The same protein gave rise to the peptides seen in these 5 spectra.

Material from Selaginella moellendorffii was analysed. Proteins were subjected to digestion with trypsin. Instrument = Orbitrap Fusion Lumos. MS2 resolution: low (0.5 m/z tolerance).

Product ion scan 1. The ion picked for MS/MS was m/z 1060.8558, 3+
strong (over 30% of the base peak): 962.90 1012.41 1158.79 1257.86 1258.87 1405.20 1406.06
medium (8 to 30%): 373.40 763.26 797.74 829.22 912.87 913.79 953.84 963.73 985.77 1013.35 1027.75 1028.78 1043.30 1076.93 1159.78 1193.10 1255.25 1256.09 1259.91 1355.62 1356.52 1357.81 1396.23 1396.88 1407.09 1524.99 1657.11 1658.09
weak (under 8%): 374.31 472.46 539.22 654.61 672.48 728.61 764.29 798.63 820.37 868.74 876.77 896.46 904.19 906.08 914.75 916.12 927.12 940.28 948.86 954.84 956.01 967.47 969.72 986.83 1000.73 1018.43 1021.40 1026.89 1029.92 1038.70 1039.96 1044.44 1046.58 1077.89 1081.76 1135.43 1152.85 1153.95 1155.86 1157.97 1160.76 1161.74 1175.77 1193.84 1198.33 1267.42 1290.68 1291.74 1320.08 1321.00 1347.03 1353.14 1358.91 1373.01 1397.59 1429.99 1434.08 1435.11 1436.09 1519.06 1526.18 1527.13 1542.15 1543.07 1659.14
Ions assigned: 962.90 = b18^2; 1012.41 = b19^2; 1257.86 = y11; 1158.79 = y10; 1258.87 = y11 13C; 1027.75 = y9; 1159.78 = y10 13C; 1355.62 = b25^2; 1657.11 = b15; 1658.09 = b15 13C; 1028.78 = y9 13C; 373.40 = y3; 797.74 = y7; 912.87 = y8; 1255.25 = y23^2; 829.22 = b15^2; 953.84 = b18-H2O^2; 1524.99 = y14; 1320.08 = y24^2; 1542.15 = b14; 672.48 = b6; 1038.70 = b10-H2O; 1526.18 = y14 13C; 798.63 = y7 13C; 1543.07 = b14 13C; 1135.43 = b21^2; 374.31 = y3 13C; 969.72 = b9; 654.61 = b6-H2O; 472.46 = y4
Best hit: ALETQEPVTSKDELDPAVVMDDPVEVPEK (confidence 99%)

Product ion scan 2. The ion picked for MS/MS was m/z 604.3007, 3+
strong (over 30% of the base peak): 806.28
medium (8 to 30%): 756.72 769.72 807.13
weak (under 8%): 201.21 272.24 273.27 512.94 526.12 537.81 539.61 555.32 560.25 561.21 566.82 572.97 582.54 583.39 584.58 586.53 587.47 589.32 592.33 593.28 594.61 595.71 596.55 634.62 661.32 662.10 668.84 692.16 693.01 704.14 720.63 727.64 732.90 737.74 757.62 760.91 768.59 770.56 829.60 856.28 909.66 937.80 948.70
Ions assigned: 806.28 = y13^2; 756.72 = y12^2; 692.16 = y11^2; 537.81 = y13^3; 272.24 = a3; 595.71 = b10-H2O^2
Best hit: TVVEDFYKPENDINK (confidence 99%)

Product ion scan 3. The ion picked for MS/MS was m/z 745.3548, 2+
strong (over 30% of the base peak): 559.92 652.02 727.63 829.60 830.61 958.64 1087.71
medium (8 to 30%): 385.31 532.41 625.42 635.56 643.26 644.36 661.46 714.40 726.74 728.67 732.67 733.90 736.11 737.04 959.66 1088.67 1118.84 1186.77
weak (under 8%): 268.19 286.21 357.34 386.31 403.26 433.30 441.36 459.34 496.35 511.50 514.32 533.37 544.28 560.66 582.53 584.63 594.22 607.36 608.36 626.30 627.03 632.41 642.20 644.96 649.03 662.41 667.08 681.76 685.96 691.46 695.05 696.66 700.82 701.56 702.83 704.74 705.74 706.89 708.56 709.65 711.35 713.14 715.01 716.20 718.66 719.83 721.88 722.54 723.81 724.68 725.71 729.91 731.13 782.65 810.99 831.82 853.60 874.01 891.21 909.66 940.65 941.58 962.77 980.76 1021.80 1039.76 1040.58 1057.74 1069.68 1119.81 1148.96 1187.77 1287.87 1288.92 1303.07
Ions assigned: 829.60 = y7; 1087.71 = y9; 958.64 = y8; 830.61 = y7 13C; 661.46 = y5 or b6; 1088.67 = y9 13C; 635.56 = y11-H2O^2; 1186.77 = y10 or b11; 959.66 = y8 13C; 532.41 = y4 or b5; 732.67 = y6; 385.31 = b4-H2O; 433.30 = y3; 1069.68 = y9-H2O; 1057.74 = b10; 695.05 = y12^2; 1039.76 = b10-H2O; 386.31 = b4-H2O 13C; 1040.58 = b10-H2O 13C
Best hit: TTTVEEPAEVEER (confidence 99%)

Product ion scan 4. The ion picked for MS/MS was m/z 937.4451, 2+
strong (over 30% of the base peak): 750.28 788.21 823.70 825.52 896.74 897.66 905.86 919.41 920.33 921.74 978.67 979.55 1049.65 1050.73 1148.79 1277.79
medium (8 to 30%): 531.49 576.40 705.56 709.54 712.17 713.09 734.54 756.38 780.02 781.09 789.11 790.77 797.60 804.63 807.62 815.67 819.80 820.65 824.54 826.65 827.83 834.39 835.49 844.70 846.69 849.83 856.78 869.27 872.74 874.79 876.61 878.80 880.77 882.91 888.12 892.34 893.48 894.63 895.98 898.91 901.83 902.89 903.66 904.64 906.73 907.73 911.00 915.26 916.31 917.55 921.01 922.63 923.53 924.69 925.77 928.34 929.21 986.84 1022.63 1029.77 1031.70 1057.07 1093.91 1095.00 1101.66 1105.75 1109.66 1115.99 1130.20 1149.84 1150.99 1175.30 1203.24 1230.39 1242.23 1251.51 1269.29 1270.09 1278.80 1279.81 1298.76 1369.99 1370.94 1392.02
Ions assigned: 978.67 = y10; 823.70 = y17^2; 788.21 = y16^2; 1049.65 = y11; 921.74 = y9; 979.55 = y10 13C; 896.74 = b9; 1277.79 = y13; 1148.79 = y12; 825.52 = b8; 1149.84 = y12 13C; 1278.80 = y13 13C; 807.62 = b8-H2O; 922.63 = y9 13C; 705.56 = y7; 826.65 = b8 13C; 1298.76 = b13; 1031.70 = y11-H2O
Best hit: LDAPSLEVAGSEEAGTGDR (confidence 99%)

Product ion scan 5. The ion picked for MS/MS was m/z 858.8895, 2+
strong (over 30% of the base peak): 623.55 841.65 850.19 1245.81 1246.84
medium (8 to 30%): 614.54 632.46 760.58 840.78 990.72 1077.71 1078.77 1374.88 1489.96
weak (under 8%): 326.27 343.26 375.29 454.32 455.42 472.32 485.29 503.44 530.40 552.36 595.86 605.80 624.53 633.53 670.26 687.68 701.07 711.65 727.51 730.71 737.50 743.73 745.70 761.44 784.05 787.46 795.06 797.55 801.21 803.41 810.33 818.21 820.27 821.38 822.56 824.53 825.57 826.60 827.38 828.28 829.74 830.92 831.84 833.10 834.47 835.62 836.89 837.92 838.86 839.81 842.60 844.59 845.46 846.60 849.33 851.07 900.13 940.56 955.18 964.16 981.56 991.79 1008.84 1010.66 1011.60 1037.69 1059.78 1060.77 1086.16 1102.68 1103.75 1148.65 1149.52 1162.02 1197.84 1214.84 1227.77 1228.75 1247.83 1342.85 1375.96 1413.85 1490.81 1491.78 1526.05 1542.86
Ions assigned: 850.19 = precursor-H2O^2; 1245.81 = y11; 623.55 = y11^2 or b6-NH3; 1246.84 = y11 13C; 1077.71 = y9; 1489.96 = y13; 990.72 = y8; 614.54 = y5-H2O or y11-H2O^2; 632.46 = y5; 1374.88 = y12; 760.58 = y6; 1078.77 = y9 13C; 503.44 = y4; 991.79 = y8 13C; 1148.65 = y10; 455.42 = b4-NH3; 454.32 = b4-H2O; 472.32 = b4; 375.29 = y3; 1490.81 = y13 13C; 1214.84 = b11; 940.56 = b9-NH3; 1375.96 = y12 13C; 795.06 = y14^2; 1413.85 = b13; 552.36 = b5-NH3; 1227.77 = y11-H2O; 727.51 = b7; 1542.86 = b14; 633.53 = y5 13C; 761.44 = y6 13C; 1149.52 = y10 13C
Best hit: QVDEPASETQEQAER (confidence 99%)

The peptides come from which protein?
Uncharacterized protein (SELMODRAFT_443333, D8S0I6).